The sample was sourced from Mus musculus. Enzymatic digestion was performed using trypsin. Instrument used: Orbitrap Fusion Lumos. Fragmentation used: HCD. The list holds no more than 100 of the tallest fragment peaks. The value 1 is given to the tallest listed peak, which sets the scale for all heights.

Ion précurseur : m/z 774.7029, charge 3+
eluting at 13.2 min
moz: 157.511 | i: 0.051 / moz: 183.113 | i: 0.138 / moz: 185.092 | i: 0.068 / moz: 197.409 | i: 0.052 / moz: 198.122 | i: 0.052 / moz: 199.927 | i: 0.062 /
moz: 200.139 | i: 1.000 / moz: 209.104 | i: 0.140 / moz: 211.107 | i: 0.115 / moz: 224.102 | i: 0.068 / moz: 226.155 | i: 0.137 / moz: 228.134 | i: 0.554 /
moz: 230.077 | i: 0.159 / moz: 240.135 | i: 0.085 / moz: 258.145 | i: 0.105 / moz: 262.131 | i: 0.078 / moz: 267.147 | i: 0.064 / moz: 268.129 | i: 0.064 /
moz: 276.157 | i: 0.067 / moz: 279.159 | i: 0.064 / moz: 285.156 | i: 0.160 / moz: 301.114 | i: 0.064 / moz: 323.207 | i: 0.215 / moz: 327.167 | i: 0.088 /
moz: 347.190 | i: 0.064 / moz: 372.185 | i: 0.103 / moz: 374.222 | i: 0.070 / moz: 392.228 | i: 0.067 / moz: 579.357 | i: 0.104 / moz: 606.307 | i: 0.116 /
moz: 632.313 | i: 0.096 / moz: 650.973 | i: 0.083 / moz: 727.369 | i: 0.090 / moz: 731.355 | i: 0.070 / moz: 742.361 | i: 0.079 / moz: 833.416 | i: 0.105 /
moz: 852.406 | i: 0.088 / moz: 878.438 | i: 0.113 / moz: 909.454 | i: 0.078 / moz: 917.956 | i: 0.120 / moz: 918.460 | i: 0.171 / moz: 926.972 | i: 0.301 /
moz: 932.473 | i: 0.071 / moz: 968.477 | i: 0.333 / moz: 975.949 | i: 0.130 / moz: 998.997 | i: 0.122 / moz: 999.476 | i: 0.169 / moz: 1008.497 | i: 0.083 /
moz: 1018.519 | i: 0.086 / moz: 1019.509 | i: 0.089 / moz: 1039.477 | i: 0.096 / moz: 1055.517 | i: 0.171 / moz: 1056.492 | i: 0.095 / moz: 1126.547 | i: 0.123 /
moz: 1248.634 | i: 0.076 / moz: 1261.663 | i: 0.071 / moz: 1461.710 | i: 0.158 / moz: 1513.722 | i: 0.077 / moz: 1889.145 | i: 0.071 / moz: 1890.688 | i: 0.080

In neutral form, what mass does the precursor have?
2321.087 Da, obtained as 3 × (m/z − 1.00728).

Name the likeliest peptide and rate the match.
NLGSPPKS[Phospho]PTHASPQHTQTEK (confidence 99%)

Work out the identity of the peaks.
{"y2+": 276.157, "y5+": 606.307, "y8+": 968.477, "y9+": 1055.517, "y10+": 1126.547, "y11++": 632.313, "y13+": 1461.710, "y13++": 731.355, "y17++": 975.949, "b2+": 228.134, "b3+": 285.156, "b4+": 372.185, "y2-H2O+": 258.145, "y16-H3PO4++": 878.438, "y17-H3PO4++": 926.972, "y19-H3PO4++": 998.997, "y19-NH3++": 1039.477, "b2-NH3+": 211.107, "b3-H2O+": 267.147, "b3-NH3+": 268.129, "a2+": 200.139, "internal SP": 185.092, "internal HA": 209.104, "internal PK": 226.155, "internal PPK": 323.207}

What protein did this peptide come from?
Bridge-like lipid transfer protein family member 3B (Bltp3b, A2RSJ4), residues 411 to 431.

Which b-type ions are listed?
b2, b3 and b4.

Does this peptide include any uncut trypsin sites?
Yes: after K7 (1 in all).